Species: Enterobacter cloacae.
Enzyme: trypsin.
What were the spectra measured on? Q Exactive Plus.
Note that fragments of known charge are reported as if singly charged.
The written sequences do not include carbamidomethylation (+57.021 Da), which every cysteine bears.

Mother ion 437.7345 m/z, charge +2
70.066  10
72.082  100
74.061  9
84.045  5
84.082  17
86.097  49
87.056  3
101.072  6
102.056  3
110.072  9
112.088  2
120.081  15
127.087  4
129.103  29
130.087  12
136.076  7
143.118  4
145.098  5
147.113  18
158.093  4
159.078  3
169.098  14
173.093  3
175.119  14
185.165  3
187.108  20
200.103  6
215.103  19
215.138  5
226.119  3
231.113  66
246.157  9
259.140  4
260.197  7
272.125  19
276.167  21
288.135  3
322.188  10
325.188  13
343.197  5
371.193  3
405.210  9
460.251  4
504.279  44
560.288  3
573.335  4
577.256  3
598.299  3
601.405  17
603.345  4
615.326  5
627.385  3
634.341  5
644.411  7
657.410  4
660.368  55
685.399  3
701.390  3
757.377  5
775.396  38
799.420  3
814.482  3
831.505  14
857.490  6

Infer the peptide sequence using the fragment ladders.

Precursor (2+) at m/z 437.7345: neutral mass 873.454 Da.

y-ion series, C-terminus onward, starting at 19.018 (water plus a proton):
y1 175.119: +156.101 = R
y2 276.167: +101.048 = T
y3 405.210: +129.043 = E
y4 504.279: +99.069 = V
y5 603.345: +99.066 = V
y6 660.368: +57.023 = G
y7 775.396: +115.028 = D
Spacing between the final y ion and MH+: 99.07 = V

b ions: N-terminus first, starting mass one proton (1.007):
b2 215.103: +214.096 = maybe D + V; order not shown
b3 272.125: +57.022 = G
b4 371.193: +99.068 = V

The peptide in the match is VDGVVETR, at 873.456 Da by calculation.

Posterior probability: 99%
Fragment annotation: y1 175.12 | y2 276.17 | y3 405.21 | y4 504.28 | y5 603.35 | y6 660.37 | y7 775.40 | b2 215.10 | b3 272.13 | b4 371.19 | y1-NH3 158.09 | y2-NH3 259.14 | a2 187.11 | a4 343.20 | imm. V 72.08 | imm. T 74.06 | imm. E-H2O 84.05 | imm. E 102.06 | imm. R-NH3 112.09